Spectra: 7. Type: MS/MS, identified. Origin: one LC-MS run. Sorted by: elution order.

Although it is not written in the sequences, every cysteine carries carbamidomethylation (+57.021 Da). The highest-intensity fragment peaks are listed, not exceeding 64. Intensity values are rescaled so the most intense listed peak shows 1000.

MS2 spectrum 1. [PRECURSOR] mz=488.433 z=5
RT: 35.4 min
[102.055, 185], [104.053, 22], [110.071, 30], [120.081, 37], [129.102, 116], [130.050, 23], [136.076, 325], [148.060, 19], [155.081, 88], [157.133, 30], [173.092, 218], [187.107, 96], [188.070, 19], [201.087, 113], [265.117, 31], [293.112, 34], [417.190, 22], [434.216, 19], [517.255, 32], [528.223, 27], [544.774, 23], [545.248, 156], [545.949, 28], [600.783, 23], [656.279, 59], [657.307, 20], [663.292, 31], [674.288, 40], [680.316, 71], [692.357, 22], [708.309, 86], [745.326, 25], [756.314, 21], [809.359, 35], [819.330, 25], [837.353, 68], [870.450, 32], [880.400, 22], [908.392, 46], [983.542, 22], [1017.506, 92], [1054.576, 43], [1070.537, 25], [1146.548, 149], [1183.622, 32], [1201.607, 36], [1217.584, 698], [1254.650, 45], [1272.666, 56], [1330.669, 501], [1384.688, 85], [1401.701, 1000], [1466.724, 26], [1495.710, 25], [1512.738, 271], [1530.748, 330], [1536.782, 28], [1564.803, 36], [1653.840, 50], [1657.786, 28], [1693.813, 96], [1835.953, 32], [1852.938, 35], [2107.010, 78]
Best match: AEMREQYEALAEKNRRDAEE
Conf.: near certain, 99%
Explained intensity: 75%; Bonds covered: 10 of 19; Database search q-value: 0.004; Observed mass: 2437.129 Da
Annotation:
[102.055, 185] <imm E>, [104.053, 22] <imm M>, [110.071, 30] <n/a>, [120.081, 37] <n/a>, [129.102, 116] <n/a>, [130.050, 23] <y1-H2O>, [136.076, 325] <imm Y>, [148.060, 19] <y1>, [155.081, 88] <n/a>, [157.133, 30] <n/a>, [173.092, 218] <a2>, [187.107, 96] <n/a>, [188.070, 19] <n/a>, [201.087, 113] <b2>, [265.117, 31] <int YE-CO>, [293.112, 34] <int YE>, [417.190, 22] <int EMR>, [434.216, 19] <n/a>, [517.255, 32] <n/a>, [528.223, 27] <n/a>, [544.774, 23] <n/a>, [545.248, 156] <int MREQ>, [545.949, 28] <n/a>, [600.783, 23] <y10-NH3^2>, [656.279, 59] <n/a>, [657.307, 20] <n/a>, [663.292, 31] <n/a>, [674.288, 40] <n/a>, [680.316, 71] <n/a>, [692.357, 22] <y12-H2O^2>, [708.309, 86] <n/a>, [745.326, 25] <b6>, [756.314, 21] <n/a>, [809.359, 35] <n/a>, [819.330, 25] <n/a>, [837.353, 68] <n/a>, [870.450, 32] <n/a>, [880.400, 22] <a7>, [908.392, 46] <b7>, [983.542, 22] <n/a>, [1017.506, 92] <y8>, [1054.576, 43] <n/a>, [1070.537, 25] <n/a>, [1146.548, 149] <y9>, [1183.622, 32] <n/a>, [1201.607, 36] <n/a>, [1217.584, 698] <y10>, [1254.650, 45] <n/a>, [1272.666, 56] <n/a>, [1330.669, 501] <y11>, [1384.688, 85] <y12-NH3>, [1401.701, 1000] <y12>, [1466.724, 26] <n/a>, [1495.710, 25] <n/a>, [1512.738, 271] <y13-H2O>, [1530.748, 330] <y13>, [1536.782, 28] <n/a>, [1564.803, 36] <n/a>, [1653.840, 50] <n/a>, [1657.786, 28] <n/a>, [1693.813, 96] <y14>, [1835.953, 32] <n/a>, [1852.938, 35] <n/a>, [2107.010, 78] <y17>

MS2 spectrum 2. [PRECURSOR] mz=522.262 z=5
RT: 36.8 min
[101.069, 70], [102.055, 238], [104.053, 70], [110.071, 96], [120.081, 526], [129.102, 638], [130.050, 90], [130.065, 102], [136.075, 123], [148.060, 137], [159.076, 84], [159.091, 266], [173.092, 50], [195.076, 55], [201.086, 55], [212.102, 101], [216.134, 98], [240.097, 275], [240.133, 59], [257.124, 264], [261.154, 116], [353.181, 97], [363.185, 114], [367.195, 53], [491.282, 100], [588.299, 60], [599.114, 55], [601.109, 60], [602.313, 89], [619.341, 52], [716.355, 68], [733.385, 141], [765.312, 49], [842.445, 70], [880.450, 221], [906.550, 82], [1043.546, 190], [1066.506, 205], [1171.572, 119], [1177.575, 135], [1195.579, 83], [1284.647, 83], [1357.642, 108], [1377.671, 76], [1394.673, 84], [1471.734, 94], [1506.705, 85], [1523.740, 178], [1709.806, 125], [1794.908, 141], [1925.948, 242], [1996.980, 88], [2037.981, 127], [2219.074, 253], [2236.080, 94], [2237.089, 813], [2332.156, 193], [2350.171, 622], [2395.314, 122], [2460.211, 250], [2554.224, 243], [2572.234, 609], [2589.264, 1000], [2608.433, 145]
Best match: EQLAEKNRKDAEEWFNQKSKE
Conf.: near certain, 99%
Explained intensity: 44%; Bonds covered: 9 of 20; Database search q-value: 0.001; Observed mass: 2606.274 Da
Annotation:
[101.069, 70] <n/a>, [102.055, 238] <a1>, [104.053, 70] <n/a>, [110.071, 96] <n/a>, [120.081, 526] <imm F>, [129.102, 638] <n/a>, [130.050, 90] <y1-H2O>, [130.065, 102] <n/a>, [136.075, 123] <n/a>, [148.060, 137] <y1>, [159.076, 84] <n/a>, [159.091, 266] <imm W>, [173.092, 50] <y3-H2O^2>, [195.076, 55] <n/a>, [201.086, 55] <int AE>, [212.102, 101] <n/a>, [216.134, 98] <int KS>, [240.097, 275] <b2-H2O>, [240.133, 59] <n/a>, [257.124, 264] <n/a>, [261.154, 116] <n/a>, [353.181, 97] <b3-H2O>, [363.185, 114] <y3>, [367.195, 53] <y6^2>, [491.282, 100] <y4>, [588.299, 60] <n/a>, [599.114, 55] <n/a>, [601.109, 60] <n/a>, [602.313, 89] <y5-NH3>, [619.341, 52] <y5>, [716.355, 68] <y6-NH3>, [733.385, 141] <y6>, [765.312, 49] <n/a>, [842.445, 70] <n/a>, [880.450, 221] <y7>, [906.550, 82] <n/a>, [1043.546, 190] <n/a>, [1066.506, 205] <n/a>, [1171.572, 119] <n/a>, [1177.575, 135] <n/a>, [1195.579, 83] <y9>, [1284.647, 83] <n/a>, [1357.642, 108] <n/a>, [1377.671, 76] <n/a>, [1394.673, 84] <n/a>, [1471.734, 94] <n/a>, [1506.705, 85] <n/a>, [1523.740, 178] <b13-H2O>, [1709.806, 125] <b14-H2O>, [1794.908, 141] <n/a>, [1925.948, 242] <n/a>, [1996.980, 88] <n/a>, [2037.981, 127] <n/a>, [2219.074, 253] <y18-H2O>, [2236.080, 94] <n/a>, [2237.089, 813] <y18>, [2332.156, 193] <n/a>, [2350.171, 622] <y19>, [2395.314, 122] <n/a>, [2460.211, 250] <b20>, [2554.224, 243] <n/a>, [2572.234, 609] <n/a>, [2589.264, 1000] <n/a>, [2608.433, 145] <n/a>

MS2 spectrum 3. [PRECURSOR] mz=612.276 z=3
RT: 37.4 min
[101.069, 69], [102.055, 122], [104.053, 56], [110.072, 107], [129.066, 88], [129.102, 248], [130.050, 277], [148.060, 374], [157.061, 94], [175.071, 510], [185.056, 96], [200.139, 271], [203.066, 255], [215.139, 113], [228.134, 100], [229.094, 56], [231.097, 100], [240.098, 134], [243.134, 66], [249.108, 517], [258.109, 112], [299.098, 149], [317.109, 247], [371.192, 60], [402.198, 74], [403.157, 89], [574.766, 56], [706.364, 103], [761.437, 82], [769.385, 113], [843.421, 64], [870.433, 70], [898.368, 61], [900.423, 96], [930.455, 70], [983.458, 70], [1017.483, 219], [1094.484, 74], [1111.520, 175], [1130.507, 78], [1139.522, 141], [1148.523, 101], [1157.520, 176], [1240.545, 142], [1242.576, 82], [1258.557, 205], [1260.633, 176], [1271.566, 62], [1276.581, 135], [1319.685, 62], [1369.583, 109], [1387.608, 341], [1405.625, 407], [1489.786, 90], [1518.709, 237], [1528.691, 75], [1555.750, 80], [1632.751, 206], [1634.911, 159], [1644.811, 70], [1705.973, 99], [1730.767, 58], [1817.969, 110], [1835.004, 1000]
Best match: DSNIEQMSSHKSEITE
Conf.: near certain, 99%
Explained intensity: 57%; Bonds covered: 11 of 15; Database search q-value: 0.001; Observed mass: 1833.806 Da
Annotation:
[101.069, 69] <imm Q>, [102.055, 122] <imm E>, [104.053, 56] <imm M>, [110.072, 107] <imm H>, [129.066, 88] <n/a>, [129.102, 248] <n/a>, [130.050, 277] <y1-H2O>, [148.060, 374] <y1>, [157.061, 94] <n/a>, [175.071, 510] <a2>, [185.056, 96] <b2-H2O>, [200.139, 271] <int NI-CO>, [203.066, 255] <b2>, [215.139, 113] <int IT>, [228.134, 100] <int NI>, [229.094, 56] <n/a>, [231.097, 100] <y2-H2O>, [240.098, 134] <int EQ-H2O>, [243.134, 66] <int IE>, [249.108, 517] <y2>, [258.109, 112] <int EQ>, [299.098, 149] <b3-H2O>, [317.109, 247] <b3>, [371.192, 60] <int IEQ>, [402.198, 74] <n/a>, [403.157, 89] <n/a>, [574.766, 56] <y10^2>, [706.364, 103] <y6>, [761.437, 82] <n/a>, [769.385, 113] <n/a>, [843.421, 64] <y7>, [870.433, 70] <n/a>, [898.368, 61] <n/a>, [900.423, 96] <n/a>, [930.455, 70] <y8>, [983.458, 70] <n/a>, [1017.483, 219] <y9>, [1094.484, 74] <n/a>, [1111.520, 175] <n/a>, [1130.507, 78] <y10-H2O>, [1139.522, 141] <n/a>, [1148.523, 101] <y10>, [1157.520, 176] <n/a>, [1240.545, 142] <n/a>, [1242.576, 82] <n/a>, [1258.557, 205] <n/a>, [1260.633, 176] <n/a>, [1271.566, 62] <n/a>, [1276.581, 135] <y11>, [1319.685, 62] <n/a>, [1369.583, 109] <n/a>, [1387.608, 341] <y12-H2O>, [1405.625, 407] <y12>, [1489.786, 90] <n/a>, [1518.709, 237] <y13>, [1528.691, 75] <n/a>, [1555.750, 80] <n/a>, [1632.751, 206] <y14>, [1634.911, 159] <n/a>, [1644.811, 70] <n/a>, [1705.973, 99] <n/a>, [1730.767, 58] <n/a>, [1817.969, 110] <n/a>, [1835.004, 1000] <n/a>

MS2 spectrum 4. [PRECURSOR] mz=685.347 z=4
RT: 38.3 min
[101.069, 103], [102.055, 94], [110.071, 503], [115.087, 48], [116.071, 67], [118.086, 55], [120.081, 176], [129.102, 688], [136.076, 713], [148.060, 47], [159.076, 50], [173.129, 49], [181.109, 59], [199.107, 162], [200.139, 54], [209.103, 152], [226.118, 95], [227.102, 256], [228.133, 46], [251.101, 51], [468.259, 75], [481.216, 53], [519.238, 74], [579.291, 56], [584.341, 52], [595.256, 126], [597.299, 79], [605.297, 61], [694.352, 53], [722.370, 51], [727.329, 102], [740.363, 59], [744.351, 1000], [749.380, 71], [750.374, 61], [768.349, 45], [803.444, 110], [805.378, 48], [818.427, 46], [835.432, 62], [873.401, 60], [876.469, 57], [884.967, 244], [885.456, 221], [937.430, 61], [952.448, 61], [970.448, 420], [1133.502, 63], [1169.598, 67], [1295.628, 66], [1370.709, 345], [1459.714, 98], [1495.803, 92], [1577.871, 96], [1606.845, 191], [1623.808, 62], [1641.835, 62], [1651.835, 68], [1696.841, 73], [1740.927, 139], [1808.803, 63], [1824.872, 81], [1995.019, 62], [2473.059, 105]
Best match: KIVQDAYKEKMATVYPEPQNKEE
Conf.: very likely, 90%
Explained intensity: 40%; Bonds covered: 9 of 22; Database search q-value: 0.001; Observed mass: 2737.359 Da
Annotation:
[101.069, 103] <n/a>, [102.055, 94] <imm E>, [110.071, 503] <n/a>, [115.087, 48] <n/a>, [116.071, 67] <n/a>, [118.086, 55] <n/a>, [120.081, 176] <n/a>, [129.102, 688] <n/a>, [136.076, 713] <imm Y>, [148.060, 47] <y1>, [159.076, 50] <n/a>, [173.129, 49] <n/a>, [181.109, 59] <n/a>, [199.107, 162] <n/a>, [200.139, 54] <n/a>, [209.103, 152] <n/a>, [226.118, 95] <n/a>, [227.102, 256] <n/a>, [228.133, 46] <n/a>, [251.101, 51] <n/a>, [468.259, 75] <int PQNK>, [481.216, 53] <n/a>, [519.238, 74] <y4>, [579.291, 56] <n/a>, [584.341, 52] <b5>, [595.256, 126] <n/a>, [597.299, 79] <int PQNKE>, [605.297, 61] <n/a>, [694.352, 53] <int PEPQNK>, [722.370, 51] <n/a>, [727.329, 102] <y6-NH3>, [740.363, 59] <n/a>, [744.351, 1000] <y6>, [749.380, 71] <n/a>, [750.374, 61] <n/a>, [768.349, 45] <y13^2>, [803.444, 110] <b14^2>, [805.378, 48] <n/a>, [818.427, 46] <b7>, [835.432, 62] <n/a>, [873.401, 60] <y7>, [876.469, 57] <b15-NH3^2>, [884.967, 244] <b15^2>, [885.456, 221] <n/a>, [937.430, 61] <n/a>, [952.448, 61] <y8-H2O>, [970.448, 420] <y8>, [1133.502, 63] <y9>, [1169.598, 67] <n/a>, [1295.628, 66] <n/a>, [1370.709, 345] <n/a>, [1459.714, 98] <n/a>, [1495.803, 92] <n/a>, [1577.871, 96] <n/a>, [1606.845, 191] <n/a>, [1623.808, 62] <n/a>, [1641.835, 62] <n/a>, [1651.835, 68] <n/a>, [1696.841, 73] <n/a>, [1740.927, 139] <n/a>, [1808.803, 63] <n/a>, [1824.872, 81] <n/a>, [1995.019, 62] <b17>, [2473.059, 105] <n/a>

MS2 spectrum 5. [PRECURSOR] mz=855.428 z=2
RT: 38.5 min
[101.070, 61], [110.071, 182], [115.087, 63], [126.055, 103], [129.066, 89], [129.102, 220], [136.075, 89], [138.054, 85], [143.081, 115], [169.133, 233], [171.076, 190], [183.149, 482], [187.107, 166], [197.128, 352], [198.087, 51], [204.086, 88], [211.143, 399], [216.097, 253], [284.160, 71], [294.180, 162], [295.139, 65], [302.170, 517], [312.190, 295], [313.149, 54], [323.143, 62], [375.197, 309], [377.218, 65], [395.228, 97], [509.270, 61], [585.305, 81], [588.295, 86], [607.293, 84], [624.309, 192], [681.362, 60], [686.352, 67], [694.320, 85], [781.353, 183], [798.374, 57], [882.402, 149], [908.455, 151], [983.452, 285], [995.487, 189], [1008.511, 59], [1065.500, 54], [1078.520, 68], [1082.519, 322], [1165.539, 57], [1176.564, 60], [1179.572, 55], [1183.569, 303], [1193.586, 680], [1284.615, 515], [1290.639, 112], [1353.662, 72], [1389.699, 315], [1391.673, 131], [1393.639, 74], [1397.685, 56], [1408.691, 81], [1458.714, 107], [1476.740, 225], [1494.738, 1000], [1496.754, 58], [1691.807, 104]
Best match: NTPLTTSSGNLHGQPVS
Conf.: near certain, 99%
Explained intensity: 58%; Bonds covered: 9 of 16; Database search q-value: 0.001; Observed mass: 1708.841 Da
Annotation:
[101.070, 61] <imm Q>, [110.071, 182] <imm H>, [115.087, 63] <n/a>, [126.055, 103] <n/a>, [129.066, 89] <n/a>, [129.102, 220] <n/a>, [136.075, 89] <n/a>, [138.054, 85] <n/a>, [143.081, 115] <n/a>, [169.133, 233] <int PV-CO>, [171.076, 190] <n/a>, [183.149, 482] <int PL-CO>, [187.107, 166] <y2-H2O>, [197.128, 352] <int PV>, [198.087, 51] <b2-H2O>, [204.086, 88] <n/a>, [211.143, 399] <int PL>, [216.097, 253] <b2>, [284.160, 71] <y3-H2O>, [294.180, 162] <int TPL-H2O>, [295.139, 65] <b3-H2O>, [302.170, 517] <y3>, [312.190, 295] <int TPL>, [313.149, 54] <b3>, [323.143, 62] <int HGQ>, [375.197, 309] <n/a>, [377.218, 65] <n/a>, [395.228, 97] <n/a>, [509.270, 61] <b5-H2O>, [585.305, 81] <n/a>, [588.295, 86] <n/a>, [607.293, 84] <n/a>, [624.309, 192] <y6>, [681.362, 60] <n/a>, [686.352, 67] <n/a>, [694.320, 85] <n/a>, [781.353, 183] <n/a>, [798.374, 57] <n/a>, [882.402, 149] <n/a>, [908.455, 151] <y9>, [983.452, 285] <n/a>, [995.487, 189] <y10>, [1008.511, 59] <n/a>, [1065.500, 54] <y11-NH3>, [1078.520, 68] <n/a>, [1082.519, 322] <y11>, [1165.539, 57] <n/a>, [1176.564, 60] <n/a>, [1179.572, 55] <n/a>, [1183.569, 303] <y12>, [1193.586, 680] <n/a>, [1284.615, 515] <y13>, [1290.639, 112] <n/a>, [1353.662, 72] <n/a>, [1389.699, 315] <n/a>, [1391.673, 131] <n/a>, [1393.639, 74] <n/a>, [1397.685, 56] <y14>, [1408.691, 81] <n/a>, [1458.714, 107] <n/a>, [1476.740, 225] <y15-H2O>, [1494.738, 1000] <y15>, [1496.754, 58] <n/a>, [1691.807, 104] <n/a>

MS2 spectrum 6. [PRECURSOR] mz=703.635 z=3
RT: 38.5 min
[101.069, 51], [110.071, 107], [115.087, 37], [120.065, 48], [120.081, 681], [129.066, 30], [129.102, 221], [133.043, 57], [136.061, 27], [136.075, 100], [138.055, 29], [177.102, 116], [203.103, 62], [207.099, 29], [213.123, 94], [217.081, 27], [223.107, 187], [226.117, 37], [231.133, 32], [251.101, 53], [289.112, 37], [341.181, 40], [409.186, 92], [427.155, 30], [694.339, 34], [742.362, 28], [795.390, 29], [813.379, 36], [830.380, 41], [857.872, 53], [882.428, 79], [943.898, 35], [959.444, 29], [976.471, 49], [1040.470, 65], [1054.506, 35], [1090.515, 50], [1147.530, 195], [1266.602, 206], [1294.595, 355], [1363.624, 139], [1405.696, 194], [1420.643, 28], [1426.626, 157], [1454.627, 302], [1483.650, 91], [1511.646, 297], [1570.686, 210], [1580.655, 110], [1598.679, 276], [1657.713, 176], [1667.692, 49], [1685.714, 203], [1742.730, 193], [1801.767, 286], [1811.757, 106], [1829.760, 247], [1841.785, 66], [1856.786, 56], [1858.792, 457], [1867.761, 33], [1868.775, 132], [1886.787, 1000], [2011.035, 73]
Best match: RSGGGGGGRFSGGGFCGSSGSGFG
Conf.: near certain, 99%
Explained intensity: 74%; Bonds covered: 13 of 23; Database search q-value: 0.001; Observed mass: 2107.883 Da
Annotation:
[101.069, 51] <n/a>, [110.071, 107] <n/a>, [115.087, 37] <n/a>, [120.065, 48] <n/a>, [120.081, 681] <imm F>, [129.066, 30] <n/a>, [129.102, 221] <n/a>, [133.043, 57] <imm C(cam)>, [136.061, 27] <n/a>, [136.075, 100] <n/a>, [138.055, 29] <n/a>, [177.102, 116] <n/a>, [203.103, 62] <n/a>, [207.099, 29] <n/a>, [213.123, 94] <n/a>, [217.081, 27] <n/a>, [223.107, 187] <y2>, [226.117, 37] <n/a>, [231.133, 32] <n/a>, [251.101, 53] <n/a>, [289.112, 37] <int GSSG>, [341.181, 40] <n/a>, [409.186, 92] <n/a>, [427.155, 30] <n/a>, [694.339, 34] <n/a>, [742.362, 28] <b9>, [795.390, 29] <n/a>, [813.379, 36] <n/a>, [830.380, 41] <n/a>, [857.872, 53] <n/a>, [882.428, 79] <n/a>, [943.898, 35] <b22^2>, [959.444, 29] <b11-NH3>, [976.471, 49] <b11>, [1040.470, 65] <n/a>, [1054.506, 35] <n/a>, [1090.515, 50] <b13>, [1147.530, 195] <b14>, [1266.602, 206] <a15>, [1294.595, 355] <b15>, [1363.624, 139] <n/a>, [1405.696, 194] <n/a>, [1420.643, 28] <n/a>, [1426.626, 157] <a16>, [1454.627, 302] <b16>, [1483.650, 91] <a17>, [1511.646, 297] <b17>, [1570.686, 210] <a18>, [1580.655, 110] <y17>, [1598.679, 276] <b18>, [1657.713, 176] <a19>, [1667.692, 49] <b19-H2O>, [1685.714, 203] <b19>, [1742.730, 193] <b20>, [1801.767, 286] <a21>, [1811.757, 106] <b21-H2O>, [1829.760, 247] <b21>, [1841.785, 66] <n/a>, [1856.786, 56] <n/a>, [1858.792, 457] <a22>, [1867.761, 33] <n/a>, [1868.775, 132] <b22-H2O>, [1886.787, 1000] <b22>, [2011.035, 73] <n/a>

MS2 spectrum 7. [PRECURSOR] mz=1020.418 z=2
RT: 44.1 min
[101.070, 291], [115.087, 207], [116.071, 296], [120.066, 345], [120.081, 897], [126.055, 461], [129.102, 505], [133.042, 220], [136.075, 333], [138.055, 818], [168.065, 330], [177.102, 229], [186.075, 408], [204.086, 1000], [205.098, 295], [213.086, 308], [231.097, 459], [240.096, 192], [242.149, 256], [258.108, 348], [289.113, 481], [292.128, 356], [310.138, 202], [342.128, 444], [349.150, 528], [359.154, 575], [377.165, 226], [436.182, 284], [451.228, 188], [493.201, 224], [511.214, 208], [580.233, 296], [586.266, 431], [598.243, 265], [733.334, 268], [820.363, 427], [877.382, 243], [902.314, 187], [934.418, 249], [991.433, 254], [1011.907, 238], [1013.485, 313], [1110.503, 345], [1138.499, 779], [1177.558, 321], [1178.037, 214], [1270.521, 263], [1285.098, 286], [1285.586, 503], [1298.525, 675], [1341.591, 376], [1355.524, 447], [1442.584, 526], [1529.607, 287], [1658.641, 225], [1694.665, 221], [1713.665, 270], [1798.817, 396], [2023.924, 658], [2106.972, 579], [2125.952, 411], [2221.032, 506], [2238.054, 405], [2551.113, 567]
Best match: SGGGGGGRFSGGGFCGSSGSGFGS
Conf.: very likely, 90%
Explained intensity: 39%; Bonds covered: 12 of 23; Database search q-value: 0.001; Observed mass: 2038.821 Da
Annotation:
[101.070, 291] <n/a>, [115.087, 207] <n/a>, [116.071, 296] <n/a>, [120.066, 345] <n/a>, [120.081, 897] <imm F>, [126.055, 461] <n/a>, [129.102, 505] <n/a>, [133.042, 220] <imm C(cam)>, [136.075, 333] <n/a>, [138.055, 818] <n/a>, [168.065, 330] <n/a>, [177.102, 229] <n/a>, [186.075, 408] <n/a>, [204.086, 1000] <n/a>, [205.098, 295] <n/a>, [213.086, 308] <n/a>, [231.097, 459] <n/a>, [240.096, 192] <n/a>, [242.149, 256] <n/a>, [258.108, 348] <n/a>, [289.113, 481] <int GSSG>, [292.128, 356] <y3-H2O>, [310.138, 202] <y3>, [342.128, 444] <n/a>, [349.150, 528] <y4-H2O>, [359.154, 575] <n/a>, [377.165, 226] <n/a>, [436.182, 284] <y5-H2O>, [451.228, 188] <n/a>, [493.201, 224] <y6-H2O>, [511.214, 208] <y6>, [580.233, 296] <y7-H2O>, [586.266, 431] <b8>, [598.243, 265] <y7>, [733.334, 268] <b9>, [820.363, 427] <b10>, [877.382, 243] <b11>, [902.314, 187] <y10>, [934.418, 249] <b12>, [991.433, 254] <b13>, [1011.907, 238] <p-NH3^2>, [1013.485, 313] <n/a>, [1110.503, 345] <a14>, [1138.499, 779] <b14>, [1177.558, 321] <n/a>, [1178.037, 214] <n/a>, [1270.521, 263] <n/a>, [1285.098, 286] <n/a>, [1285.586, 503] <n/a>, [1298.525, 675] <b15>, [1341.591, 376] <n/a>, [1355.524, 447] <b16>, [1442.584, 526] <b17>, [1529.607, 287] <b18>, [1658.641, 225] <n/a>, [1694.665, 221] <n/a>, [1713.665, 270] <b21-NH3>, [1798.817, 396] <n/a>, [2023.924, 658] <n/a>, [2106.972, 579] <n/a>, [2125.952, 411] <n/a>, [2221.032, 506] <n/a>, [2238.054, 405] <n/a>, [2551.113, 567] <n/a>

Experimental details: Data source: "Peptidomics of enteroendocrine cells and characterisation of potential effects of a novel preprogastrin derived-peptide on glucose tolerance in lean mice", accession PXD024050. Organism(s): Mus musculus. No protease step here; the peptides were measured undigested. Acquisition was done on Q Exactive.